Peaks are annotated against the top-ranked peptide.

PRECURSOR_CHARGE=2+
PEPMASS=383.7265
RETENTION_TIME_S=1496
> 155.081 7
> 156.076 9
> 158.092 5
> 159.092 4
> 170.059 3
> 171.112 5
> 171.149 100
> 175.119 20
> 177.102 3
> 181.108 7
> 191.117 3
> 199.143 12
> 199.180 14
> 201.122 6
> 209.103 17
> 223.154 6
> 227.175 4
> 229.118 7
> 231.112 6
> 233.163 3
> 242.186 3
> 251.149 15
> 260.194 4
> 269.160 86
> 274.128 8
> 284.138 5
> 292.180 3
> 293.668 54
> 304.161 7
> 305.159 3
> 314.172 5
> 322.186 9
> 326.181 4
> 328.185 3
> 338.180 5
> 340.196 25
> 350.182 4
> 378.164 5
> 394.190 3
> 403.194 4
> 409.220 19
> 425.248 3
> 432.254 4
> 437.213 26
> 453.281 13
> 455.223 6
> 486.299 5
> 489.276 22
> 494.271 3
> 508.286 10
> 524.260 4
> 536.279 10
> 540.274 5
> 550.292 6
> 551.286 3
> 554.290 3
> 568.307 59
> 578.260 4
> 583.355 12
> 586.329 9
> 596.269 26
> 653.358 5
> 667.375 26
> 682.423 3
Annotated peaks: 171.15 -> a2; 181.11 -> int. AH-28; 199.14 -> b2; 201.12 -> int. DL-28; 209.10 -> int. AH; 229.12 -> int. DL; 251.15 -> y2-18; 269.16 -> y2; 314.17 -> b3; 322.19 -> y3-18; 328.19 -> int. VDL; 340.20 -> y3; 437.21 -> int. DLAH; 453.28 -> y4; 550.29 -> y5-18; 568.31 -> y5; 667.38 -> y6
Interpretation: VVDLAHL (98%)
Modifications: none
Elemental formula: C35H59N9O10
Calculated monoisotopic mass: 765.4385 Da
Precursor error: -0.1 ppm
Bond coverage: 5 of 6
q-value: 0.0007
Peptide ends: one end was not made by the enzyme
Order not fixed by the main ion series: H6-L7

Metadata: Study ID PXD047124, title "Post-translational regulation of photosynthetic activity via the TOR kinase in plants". Taxon: Nicotiana benthamiana. The sample: material: leaf; treatment: AZD-8055 (TOR inhibitor); dose: 10 µM. The protease here was trypsin. For these measurements the instrument was Q Exactive and fragmentation was done by HCD.